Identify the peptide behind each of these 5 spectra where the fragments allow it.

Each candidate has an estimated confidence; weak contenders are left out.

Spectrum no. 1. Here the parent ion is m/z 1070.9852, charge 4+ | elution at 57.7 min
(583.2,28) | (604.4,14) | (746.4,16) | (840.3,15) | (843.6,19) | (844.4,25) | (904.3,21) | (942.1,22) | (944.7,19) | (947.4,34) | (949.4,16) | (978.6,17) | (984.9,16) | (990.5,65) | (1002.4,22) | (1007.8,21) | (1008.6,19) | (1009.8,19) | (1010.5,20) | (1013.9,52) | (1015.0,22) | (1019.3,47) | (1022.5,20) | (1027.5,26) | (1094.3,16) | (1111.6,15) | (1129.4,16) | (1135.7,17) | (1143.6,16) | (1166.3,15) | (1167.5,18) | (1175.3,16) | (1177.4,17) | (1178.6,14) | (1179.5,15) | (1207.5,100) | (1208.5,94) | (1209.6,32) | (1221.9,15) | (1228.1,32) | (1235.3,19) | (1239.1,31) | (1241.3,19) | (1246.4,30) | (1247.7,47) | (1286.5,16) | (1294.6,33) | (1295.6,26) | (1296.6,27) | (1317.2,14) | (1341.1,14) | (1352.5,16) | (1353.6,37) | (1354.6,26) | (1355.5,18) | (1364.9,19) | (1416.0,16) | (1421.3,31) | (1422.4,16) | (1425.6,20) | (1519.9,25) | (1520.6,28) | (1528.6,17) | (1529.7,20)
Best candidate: Q(deam)PHGGQQKPSYGSGYQSHQGQQQSYNQSPYSNYGPPQGK - 15%; alternatively QPHGGQQ(deam)KPSYGSGYQSHQGQQQSYNQSPYSNYGPPQGK - 10%; alternatively QPHGGQ(deam)QKPSYGSGYQSHQGQQQSYNQSPYSNYGPPQGK - 10%; alternatively QPHGGQQKPSYGSGYQSHQGQQQSYNQSPYSNYGPPQGK via the M+1 peak - 5%; alternatively anything else - 60%
Marked peaks (best match):
(583.2,28) y6 | (604.4,14) y11++ | (746.4,16) y7 | (840.3,15) ? | (843.6,19) ? | (844.4,25) b8-H2O | (904.3,21) ? | (942.1,22) ? | (944.7,19) ? | (947.4,34) y9 | (949.4,16) ? | (978.6,17) ? | (984.9,16) ? | (990.5,65) ? | (1002.4,22) ? | (1007.8,21) ? | (1008.6,19) ? | (1009.8,19) ? | (1010.5,20) ? | (1013.9,52) ? | (1015.0,22) ? | (1019.3,47) ? | (1022.5,20) ? | (1027.5,26) b19++ | (1094.3,16) ? | (1111.6,15) ? | (1129.4,16) ? | (1135.7,17) ? | (1143.6,16) ? | (1166.3,15) ? | (1167.5,18) ? | (1175.3,16) ? | (1177.4,17) ? | (1178.6,14) ? | (1179.5,15) ? | (1207.5,100) y11 | (1208.5,94) y11 isotope | (1209.6,32) ? | (1221.9,15) ? | (1228.1,32) ? | (1235.3,19) ? | (1239.1,31) b23-H2O++ | (1241.3,19) ? | (1246.4,30) ? | (1247.7,47) ? | (1286.5,16) ? | (1294.6,33) y12 | (1295.6,26) y12 isotope | (1296.6,27) ? | (1317.2,14) ? | (1341.1,14) ? | (1352.5,16) y37+++ | (1353.6,37) b13 | (1354.6,26) ? | (1355.5,18) ? | (1364.9,19) ? | (1416.0,16) ? | (1421.3,31) ? | (1422.4,16) ? | (1425.6,20) ? | (1519.9,25) ? | (1520.6,28) ? | (1528.6,17) ? | (1529.7,20) ?

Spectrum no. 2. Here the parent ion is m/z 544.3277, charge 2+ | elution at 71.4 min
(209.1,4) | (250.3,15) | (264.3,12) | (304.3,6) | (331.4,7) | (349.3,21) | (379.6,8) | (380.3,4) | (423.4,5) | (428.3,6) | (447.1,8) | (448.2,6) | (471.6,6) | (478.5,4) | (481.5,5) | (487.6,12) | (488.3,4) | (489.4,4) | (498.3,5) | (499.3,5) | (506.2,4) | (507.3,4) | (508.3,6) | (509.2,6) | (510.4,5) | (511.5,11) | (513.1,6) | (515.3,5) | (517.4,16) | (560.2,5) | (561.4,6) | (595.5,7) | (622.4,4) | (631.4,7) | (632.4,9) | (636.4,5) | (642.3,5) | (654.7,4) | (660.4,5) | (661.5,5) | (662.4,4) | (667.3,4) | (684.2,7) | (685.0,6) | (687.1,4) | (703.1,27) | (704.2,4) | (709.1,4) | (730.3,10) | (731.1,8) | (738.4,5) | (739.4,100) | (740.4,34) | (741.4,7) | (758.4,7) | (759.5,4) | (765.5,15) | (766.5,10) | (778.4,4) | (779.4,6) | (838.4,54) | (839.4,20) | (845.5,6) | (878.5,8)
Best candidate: IK(+8)VPVDWSK(+8) - 99%
Modifications: a heavy SILAC label on K2 and a heavy SILAC label on K9 | Molecular formula: C39[13C]12H82N8[15N]4O13 | Calculated mass: 1086.6408 Da | Residues the ladder does not order: I1-K2, P4-D6, W7-K9
Marked peaks:
(209.1,4) ? | (250.3,15) b2 | (264.3,12) ? | (304.3,6) ? | (331.4,7) ? | (349.3,21) b3 | (379.6,8) ? | (380.3,4) ? | (423.4,5) ? | (428.3,6) ? | (447.1,8) ? | (448.2,6) ? | (471.6,6) ? | (478.5,4) ? | (481.5,5) ? | (487.6,12) ? | (488.3,4) ? | (489.4,4) ? | (498.3,5) ? | (499.3,5) ? | (506.2,4) ? | (507.3,4) ? | (508.3,6) ? | (509.2,6) ? | (510.4,5) ? | (511.5,11) ? | (513.1,6) ? | (515.3,5) ? | (517.4,16) a5 | (560.2,5) ? | (561.4,6) ? | (595.5,7) ? | (622.4,4) ? | (631.4,7) ? | (632.4,9) a6 | (636.4,5) ? | (642.3,5) ? | (654.7,4) ? | (660.4,5) b6 | (661.5,5) ? | (662.4,4) ? | (667.3,4) ? | (684.2,7) ? | (685.0,6) ? | (687.1,4) ? | (703.1,27) ? | (704.2,4) ? | (709.1,4) ? | (730.3,10) ? | (731.1,8) ? | (738.4,5) ? | (739.4,100) y6 | (740.4,34) y6 isotope | (741.4,7) ? | (758.4,7) ? | (759.5,4) ? | (765.5,15) ? | (766.5,10) ? | (778.4,4) ? | (779.4,6) ? | (838.4,54) y7 | (839.4,20) y7 isotope | (845.5,6) ? | (878.5,8) ?

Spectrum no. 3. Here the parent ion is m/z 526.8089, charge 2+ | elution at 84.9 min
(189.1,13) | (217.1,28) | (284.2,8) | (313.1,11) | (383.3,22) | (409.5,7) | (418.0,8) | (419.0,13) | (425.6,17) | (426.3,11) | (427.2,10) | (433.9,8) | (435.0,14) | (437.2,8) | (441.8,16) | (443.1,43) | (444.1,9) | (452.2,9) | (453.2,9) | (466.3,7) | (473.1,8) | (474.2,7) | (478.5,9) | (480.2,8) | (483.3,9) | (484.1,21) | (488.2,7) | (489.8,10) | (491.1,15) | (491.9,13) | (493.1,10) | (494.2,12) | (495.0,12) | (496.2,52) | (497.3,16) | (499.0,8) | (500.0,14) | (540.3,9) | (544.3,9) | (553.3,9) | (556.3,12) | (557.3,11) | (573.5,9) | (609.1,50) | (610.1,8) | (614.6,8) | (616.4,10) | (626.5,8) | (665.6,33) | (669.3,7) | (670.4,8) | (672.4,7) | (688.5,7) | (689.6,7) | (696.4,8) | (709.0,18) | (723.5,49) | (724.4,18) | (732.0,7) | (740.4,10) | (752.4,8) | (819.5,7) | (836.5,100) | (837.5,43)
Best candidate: SELNLLVEK(+8) - 99%
Modifications: a heavy SILAC label on K9 | Molecular formula: C40[13C]6H81N9[15N]2O16 | Calculated mass: 1051.6005 Da | Residues the ladder does not order: E8-K9
Marked peaks:
(189.1,13) a2 | (217.1,28) b2 | (284.2,8) y2 | (313.1,11) ? | (383.3,22) y3 | (409.5,7) ? | (418.0,8) ? | (419.0,13) y7++ | (425.6,17) ? | (426.3,11) ? | (427.2,10) ? | (433.9,8) ? | (435.0,14) ? | (437.2,8) ? | (441.8,16) ? | (443.1,43) ? | (444.1,9) ? | (452.2,9) ? | (453.2,9) ? | (466.3,7) ? | (473.1,8) ? | (474.2,7) ? | (478.5,9) ? | (480.2,8) ? | (483.3,9) y8++ | (484.1,21) ? | (488.2,7) ? | (489.8,10) ? | (491.1,15) ? | (491.9,13) ? | (493.1,10) ? | (494.2,12) ? | (495.0,12) ? | (496.2,52) y4 | (497.3,16) y4 isotope | (499.0,8) ? | (500.0,14) ? | (540.3,9) b5-NH3 | (544.3,9) ? | (553.3,9) ? | (556.3,12) ? | (557.3,11) ? | (573.5,9) ? | (609.1,50) y5 | (610.1,8) y5 isotope | (614.6,8) ? | (616.4,10) ? | (626.5,8) ? | (665.6,33) ? | (669.3,7) ? | (670.4,8) b6 | (672.4,7) ? | (688.5,7) ? | (689.6,7) ? | (696.4,8) ? | (709.0,18) ? | (723.5,49) y6 | (724.4,18) y6 isotope | (732.0,7) ? | (740.4,10) ? | (752.4,8) b7-NH3 | (819.5,7) y7-NH3 | (836.5,100) y7 | (837.5,43) y7 isotope

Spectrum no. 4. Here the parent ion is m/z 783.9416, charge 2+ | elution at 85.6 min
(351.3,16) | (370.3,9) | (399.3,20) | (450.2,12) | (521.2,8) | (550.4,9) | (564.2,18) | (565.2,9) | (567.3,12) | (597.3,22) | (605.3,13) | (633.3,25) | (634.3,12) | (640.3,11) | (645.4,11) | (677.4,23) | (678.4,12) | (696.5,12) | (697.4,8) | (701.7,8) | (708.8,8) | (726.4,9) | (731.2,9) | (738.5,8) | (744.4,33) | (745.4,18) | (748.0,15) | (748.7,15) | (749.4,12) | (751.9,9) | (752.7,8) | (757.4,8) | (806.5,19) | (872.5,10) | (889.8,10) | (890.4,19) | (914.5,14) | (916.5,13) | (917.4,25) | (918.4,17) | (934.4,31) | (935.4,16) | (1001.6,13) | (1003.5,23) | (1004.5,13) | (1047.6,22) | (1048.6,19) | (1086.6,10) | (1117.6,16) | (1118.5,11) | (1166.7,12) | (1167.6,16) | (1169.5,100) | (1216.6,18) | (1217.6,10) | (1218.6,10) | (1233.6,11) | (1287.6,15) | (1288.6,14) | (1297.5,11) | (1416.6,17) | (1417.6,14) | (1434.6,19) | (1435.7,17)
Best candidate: K(+4)GGSWIQEINVAEK(+4) - 99%
Modifications: a SILAC label on K1 and a SILAC label on K14 | Molecular formula: C69H103[2H]8N19O22 | Calculated mass: 1565.8653 Da | Residues the ladder does not order: G2-S4
Marked peaks:
(351.3,16) y3 | (370.3,9) ? | (399.3,20) ? | (450.2,12) y4 | (521.2,8) ? | (550.4,9) ? | (564.2,18) y5 | (565.2,9) y5 isotope | (567.3,12) ? | (597.3,22) ? | (605.3,13) a6 | (633.3,25) b6 | (634.3,12) b6 isotope | (640.3,11) ? | (645.4,11) ? | (677.4,23) y6 | (678.4,12) y6 isotope | (696.5,12) ? | (697.4,8) ? | (701.7,8) ? | (708.8,8) ? | (726.4,9) ? | (731.2,9) ? | (738.5,8) ? | (744.4,33) b7-NH3 | (745.4,18) b7-NH3 isotope | (748.0,15) ? | (748.7,15) ? | (749.4,12) ? | (751.9,9) ? | (752.7,8) ? | (757.4,8) ? | (806.5,19) y7 | (872.5,10) b8-H2O | (889.8,10) ? | (890.4,19) b8 | (914.5,14) ? | (916.5,13) y8-H2O | (917.4,25) ? | (918.4,17) ? | (934.4,31) y8 | (935.4,16) y8 isotope | (1001.6,13) ? | (1003.5,23) b9 | (1004.5,13) b9 isotope | (1047.6,22) y9 | (1048.6,19) ? | (1086.6,10) ? | (1117.6,16) b10 | (1118.5,11) b10 isotope | (1166.7,12) ? | (1167.6,16) ? | (1169.5,100) ? | (1216.6,18) b11 | (1217.6,10) b11 isotope | (1218.6,10) ? | (1233.6,11) y10 | (1287.6,15) b12 | (1288.6,14) b12 isotope | (1297.5,11) ? | (1416.6,17) b13 | (1417.6,14) b13 isotope | (1434.6,19) y13 | (1435.7,17) y13 isotope

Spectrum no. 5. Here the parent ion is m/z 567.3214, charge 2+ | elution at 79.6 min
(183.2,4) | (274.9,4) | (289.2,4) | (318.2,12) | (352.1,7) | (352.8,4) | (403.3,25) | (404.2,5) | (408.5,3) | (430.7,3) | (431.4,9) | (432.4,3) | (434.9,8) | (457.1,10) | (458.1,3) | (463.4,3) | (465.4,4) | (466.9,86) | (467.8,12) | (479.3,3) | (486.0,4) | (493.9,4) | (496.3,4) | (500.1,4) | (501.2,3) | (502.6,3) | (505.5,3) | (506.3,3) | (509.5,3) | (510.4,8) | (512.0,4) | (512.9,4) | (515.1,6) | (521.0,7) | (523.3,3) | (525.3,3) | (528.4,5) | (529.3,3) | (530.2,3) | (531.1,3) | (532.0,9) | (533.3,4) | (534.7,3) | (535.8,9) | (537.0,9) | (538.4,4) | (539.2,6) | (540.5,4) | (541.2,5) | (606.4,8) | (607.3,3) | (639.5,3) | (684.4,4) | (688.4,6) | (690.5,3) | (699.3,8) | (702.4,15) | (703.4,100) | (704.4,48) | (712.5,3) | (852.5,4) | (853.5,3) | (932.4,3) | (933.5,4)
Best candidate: YGPLPGPAVPR(+10) - 99%
Modifications: a heavy SILAC label on R11 | Molecular formula: C47[13C]6H82N10[15N]4O13 | Calculated mass: 1132.6268 Da | Residues the ladder does not order: Y1-P3, G6-V9, P10-R11
Marked peaks:
(183.2,4) ? | (274.9,4) ? | (289.2,4) ? | (318.2,12) b3 | (352.1,7) ? | (352.8,4) ? | (403.3,25) a4 | (404.2,5) ? | (408.5,3) ? | (430.7,3) ? | (431.4,9) b4 | (432.4,3) b4 isotope | (434.9,8) ? | (457.1,10) ? | (458.1,3) ? | (463.4,3) ? | (465.4,4) ? | (466.9,86) ? | (467.8,12) ? | (479.3,3) ? | (486.0,4) ? | (493.9,4) ? | (496.3,4) ? | (500.1,4) ? | (501.2,3) ? | (502.6,3) ? | (505.5,3) ? | (506.3,3) ? | (509.5,3) ? | (510.4,8) b5-H2O | (512.0,4) ? | (512.9,4) ? | (515.1,6) ? | (521.0,7) ? | (523.3,3) ? | (525.3,3) ? | (528.4,5) b5 | (529.3,3) ? | (530.2,3) ? | (531.1,3) ? | (532.0,9) ? | (533.3,4) ? | (534.7,3) ? | (535.8,9) ? | (537.0,9) ? | (538.4,4) ? | (539.2,6) ? | (540.5,4) ? | (541.2,5) ? | (606.4,8) y6 | (607.3,3) y6 isotope | (639.5,3) ? | (684.4,4) ? | (688.4,6) ? | (690.5,3) ? | (699.3,8) ? | (702.4,15) ? | (703.4,100) y7 | (704.4,48) y7 isotope | (712.5,3) ? | (852.5,4) b9 | (853.5,3) ? | (932.4,3) ? | (933.5,4) ?

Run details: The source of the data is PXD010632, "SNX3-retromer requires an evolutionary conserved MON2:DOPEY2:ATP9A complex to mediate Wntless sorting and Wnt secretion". The analysed material came from Homo sapiens. The study identifies interaction partners of the retromer-associated sorting nexin SNX3 in human cells to understand how SNX3-retromer sorts the Wnt chaperone Wntless. GFP, GFP-SNX3 and GFP-SNX12 expressing RPE-1 cells were SILAC-labelled, immunoisolated with GFP traps, pooled and analysed together in one multiplexed LC-MS/MS dataset. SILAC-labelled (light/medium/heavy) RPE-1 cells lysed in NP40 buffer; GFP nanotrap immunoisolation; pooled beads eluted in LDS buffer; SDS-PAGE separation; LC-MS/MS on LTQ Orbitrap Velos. The sample: strain: RPE-1; material: cell lysate; extract: GFP nanotrap immunoprecipitation; silac channels: GFP (light), GFP-SNX3 (medium), GFP-SNX12 (heavy). Proteins were proteolysed with trypsin. Tandem mass spectra were obtained on LTQ Orbitrap Velos by means of CID fragmentation. Fragment masses are of low resolution, good to about 0.5 m/z.